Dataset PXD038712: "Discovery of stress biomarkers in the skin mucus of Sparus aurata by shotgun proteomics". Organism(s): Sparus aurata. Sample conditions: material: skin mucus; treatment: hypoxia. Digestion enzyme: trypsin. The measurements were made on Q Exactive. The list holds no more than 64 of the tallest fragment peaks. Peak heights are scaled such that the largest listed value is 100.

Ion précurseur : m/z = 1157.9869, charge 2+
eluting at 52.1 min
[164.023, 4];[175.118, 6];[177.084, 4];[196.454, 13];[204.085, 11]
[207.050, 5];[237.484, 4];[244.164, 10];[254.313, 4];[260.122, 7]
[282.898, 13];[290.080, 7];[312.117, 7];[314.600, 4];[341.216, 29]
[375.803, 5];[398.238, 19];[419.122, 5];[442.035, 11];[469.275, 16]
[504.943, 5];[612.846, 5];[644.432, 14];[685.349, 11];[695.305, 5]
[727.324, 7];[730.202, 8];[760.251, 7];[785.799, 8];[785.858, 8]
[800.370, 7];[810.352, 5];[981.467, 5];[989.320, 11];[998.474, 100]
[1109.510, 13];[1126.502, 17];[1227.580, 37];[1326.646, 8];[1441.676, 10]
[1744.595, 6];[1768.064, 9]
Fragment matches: 244.164 y2+, 290.080 int(EC[+57.0215]), 341.216 y3+, 398.238 y4+, 419.122 int(EC[+57.0215]E), 469.275 y5+, 685.349 y7+, 760.251 b6+, 800.370 y8+, 989.320 b8+, 998.474 y10+, 1109.510 y11-NH3+, 1227.580 y12+, 1326.646 y13+, 1441.676 y14+
Best match: [+42.0106]-AEC[+57.0215]ENNNDVTQPTDSEAGPPK (prob. 99%)
Mass error: -2.7 ppm
Matched intensity: 59%
From protein: Immunoglobulin (CD79A) binding protein 1 (IGBP1C, A0A671VTM0)
Species: Sparus aurata
Precursor neutral mass: 2313.959 Da
Stretches of unproven order: A1-N6, T10-Q11, P12-T13, S15-E16, P20-K21